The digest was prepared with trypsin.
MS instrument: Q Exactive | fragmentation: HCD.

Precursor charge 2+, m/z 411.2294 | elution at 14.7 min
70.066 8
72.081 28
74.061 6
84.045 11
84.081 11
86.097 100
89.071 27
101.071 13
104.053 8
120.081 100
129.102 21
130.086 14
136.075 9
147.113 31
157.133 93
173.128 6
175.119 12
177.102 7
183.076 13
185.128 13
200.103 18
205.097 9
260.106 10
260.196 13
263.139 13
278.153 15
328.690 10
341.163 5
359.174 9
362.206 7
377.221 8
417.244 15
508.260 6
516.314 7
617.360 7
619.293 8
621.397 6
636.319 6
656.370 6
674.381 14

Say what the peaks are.
y1+ at 175.119, y3+ at 417.244, y4+ at 516.314, y5+ at 617.360, y6+ at 674.381, b2+ at 205.097, y6-H2O+ at 656.370, y6-H2O++ at 328.690, a2+ at 177.102, a3+ at 278.153, V immonium at 72.081, T immonium at 74.061, E-H2O immonium at 84.045, L/I immonium at 86.097, F immonium at 120.081

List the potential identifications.
FGTVLER
How sure: 99%